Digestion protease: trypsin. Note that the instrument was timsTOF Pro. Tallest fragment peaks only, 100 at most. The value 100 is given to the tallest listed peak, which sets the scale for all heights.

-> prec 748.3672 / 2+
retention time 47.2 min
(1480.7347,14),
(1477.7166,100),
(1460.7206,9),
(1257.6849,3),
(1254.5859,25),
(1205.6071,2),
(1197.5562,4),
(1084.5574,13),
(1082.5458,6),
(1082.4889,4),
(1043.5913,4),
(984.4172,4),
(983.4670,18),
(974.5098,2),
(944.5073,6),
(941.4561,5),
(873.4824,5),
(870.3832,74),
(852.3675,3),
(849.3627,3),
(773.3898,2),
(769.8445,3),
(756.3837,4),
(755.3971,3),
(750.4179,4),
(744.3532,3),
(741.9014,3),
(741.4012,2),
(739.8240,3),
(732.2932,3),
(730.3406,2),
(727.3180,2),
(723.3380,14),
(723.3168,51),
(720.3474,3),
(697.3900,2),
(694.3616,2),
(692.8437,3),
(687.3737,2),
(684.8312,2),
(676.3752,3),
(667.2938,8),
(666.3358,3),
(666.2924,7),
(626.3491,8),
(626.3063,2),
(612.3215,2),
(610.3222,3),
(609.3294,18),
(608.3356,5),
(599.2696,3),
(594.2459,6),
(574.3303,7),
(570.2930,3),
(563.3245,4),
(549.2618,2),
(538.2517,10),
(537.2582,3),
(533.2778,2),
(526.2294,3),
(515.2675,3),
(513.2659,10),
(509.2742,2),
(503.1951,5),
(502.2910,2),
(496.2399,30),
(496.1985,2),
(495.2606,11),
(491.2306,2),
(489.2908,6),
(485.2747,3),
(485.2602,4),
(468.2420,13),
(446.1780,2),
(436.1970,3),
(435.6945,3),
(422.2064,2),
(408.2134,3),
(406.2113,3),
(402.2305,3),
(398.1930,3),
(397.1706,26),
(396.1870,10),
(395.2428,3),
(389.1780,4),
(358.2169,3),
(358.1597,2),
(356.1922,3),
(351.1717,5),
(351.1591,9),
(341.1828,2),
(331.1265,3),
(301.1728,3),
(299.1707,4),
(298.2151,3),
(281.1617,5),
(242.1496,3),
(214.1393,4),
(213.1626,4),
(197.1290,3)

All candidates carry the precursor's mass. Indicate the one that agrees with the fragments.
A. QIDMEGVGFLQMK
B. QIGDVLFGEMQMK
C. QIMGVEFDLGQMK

B, which is QIGDVLFGEMQMK. Matched b and y ion counts: 4 for A, 13 for B and 3 for C.

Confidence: firm
Explained peaks: 242.1496 is b2, 281.1617 is b3-H2O, 299.1707 is b3, 396.1870 is b4-H2O, 397.1706 is b4-NH3, 406.2113 is y3, 435.6945 is y7++, 436.1970 is y7++ 13C, 485.2747 is a5, 495.2606 is b5-H2O, 496.2399 is b5-NH3, 513.2659 is b5, 608.3356 is b6-H2O, 609.3294 is b6-NH3, 626.3491 is b6, 666.2924 is y5, 723.3168 is y6, 756.3837 is b7-NH3, 852.3675 is y7-H2O, 870.3832 is y7, 983.4670 is y8, 1082.5458 is y9, 1197.5562 is y10, 1254.5859 is y11